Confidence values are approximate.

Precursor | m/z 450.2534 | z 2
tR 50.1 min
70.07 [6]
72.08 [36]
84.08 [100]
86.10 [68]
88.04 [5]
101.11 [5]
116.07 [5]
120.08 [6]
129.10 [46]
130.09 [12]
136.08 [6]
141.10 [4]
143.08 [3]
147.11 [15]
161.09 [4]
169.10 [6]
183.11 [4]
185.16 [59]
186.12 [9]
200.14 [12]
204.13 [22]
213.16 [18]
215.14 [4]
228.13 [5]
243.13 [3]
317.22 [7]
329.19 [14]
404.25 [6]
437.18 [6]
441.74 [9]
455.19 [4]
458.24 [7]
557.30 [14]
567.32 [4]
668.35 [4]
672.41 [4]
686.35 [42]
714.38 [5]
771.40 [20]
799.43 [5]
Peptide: KGFYSIGK
Probability: 99%
Calculated mass: 898.4913 Da | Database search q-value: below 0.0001 | Order not shown by the fragments: none
Interpreted peaks:
immonium K-NH3: 84.08
immonium L/I: 86.10
y1-H2O: 129.10
y2: 204.13
y7: 771.40
y1: 147.11
y1-NH3: 130.09
b2: 186.12
precursor-NH3 2+: 441.74
y3: 317.22
b2-NH3: 169.10
immonium Y: 136.08
y4: 404.25
immonium F: 120.08
a1: 101.11
y6: 714.38
internal GFYS: 455.19
y5: 567.32
Probable co-eluting peptide: VIEVEGPR, 2+, precursor 449.75. Ions: b2 213.16, y3 329.19, y4 458.24, y5 557.30, y6 686.35, y7 799.43

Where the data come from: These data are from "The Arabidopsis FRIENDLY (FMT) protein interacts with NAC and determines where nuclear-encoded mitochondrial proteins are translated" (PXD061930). Sample organism: Arabidopsis thaliana. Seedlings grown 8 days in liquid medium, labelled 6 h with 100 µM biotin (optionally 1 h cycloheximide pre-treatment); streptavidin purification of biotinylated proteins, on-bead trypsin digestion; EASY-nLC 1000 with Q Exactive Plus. Experimental condition: material: seedlings; time: 8 days growth, 6 h biotin labelling; medium: liquid medium; extract: streptavidin-purified biotinylated proteins, on-bead trypsin digest. Proteolysis: trypsin. Instrument | Q Exactive Plus.